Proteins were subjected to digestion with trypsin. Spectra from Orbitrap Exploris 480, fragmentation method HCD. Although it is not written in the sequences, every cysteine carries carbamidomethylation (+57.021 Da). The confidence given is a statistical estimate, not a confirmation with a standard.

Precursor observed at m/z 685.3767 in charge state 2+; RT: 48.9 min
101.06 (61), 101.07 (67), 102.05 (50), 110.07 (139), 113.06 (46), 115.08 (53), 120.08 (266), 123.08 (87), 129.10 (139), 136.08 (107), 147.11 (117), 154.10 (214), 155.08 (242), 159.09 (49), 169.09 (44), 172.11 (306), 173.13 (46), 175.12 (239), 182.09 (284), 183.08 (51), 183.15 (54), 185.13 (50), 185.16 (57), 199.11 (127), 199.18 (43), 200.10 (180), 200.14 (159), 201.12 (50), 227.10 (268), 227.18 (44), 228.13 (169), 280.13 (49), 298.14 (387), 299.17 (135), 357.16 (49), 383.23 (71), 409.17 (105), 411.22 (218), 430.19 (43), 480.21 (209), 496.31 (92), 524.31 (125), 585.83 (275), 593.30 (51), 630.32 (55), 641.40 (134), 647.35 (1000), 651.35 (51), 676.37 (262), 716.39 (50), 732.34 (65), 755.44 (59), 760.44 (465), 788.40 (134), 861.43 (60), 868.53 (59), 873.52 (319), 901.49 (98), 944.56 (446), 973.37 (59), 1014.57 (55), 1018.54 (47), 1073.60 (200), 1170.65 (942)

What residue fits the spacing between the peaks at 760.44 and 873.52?
The observed gap, 113.08, agrees with the residue mass of leucine or isoleucine (L/I), 113.08.

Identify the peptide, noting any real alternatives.
QAPEALLPLFDR
Probability correct: 99%

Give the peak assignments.
175.12 -> y1; 647.35 -> y5; 760.44 -> y6; 873.52 -> y7; 944.56 -> y8; 1073.60 -> y9; 1170.65 -> y10; 585.83 -> y10^2; 200.10 -> b2; 630.32 -> y5-NH3; 182.09 -> b2-H2O; 183.08 -> b2-NH3; 280.13 -> b3-NH3; 409.17 -> b4-NH3; 480.21 -> b5-NH3; 593.30 -> b6-NH3; 101.07 -> a1; 172.11 -> a2; 676.37 -> precursor-H2O^2; 185.13 -> int. AL; 199.11 -> int. PE-CO; 199.18 -> int. LL-CO; 227.10 -> int. PE; 227.18 -> int. LL; 298.14 -> int. APE; 411.22 -> int. PEAL; 524.31 -> int. PEALL; 102.05 -> E immonium; 120.08 -> F immonium

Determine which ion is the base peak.
The peak at m/z 647.35 is the ion y5, which here means the last 5 residues (PLFDR), charge 1+.

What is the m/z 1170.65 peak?
The peak at m/z 1170.65 is y10: the last 10 residues (PEALLPLFDR), charge 1+.

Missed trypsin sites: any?
Zero missed sites.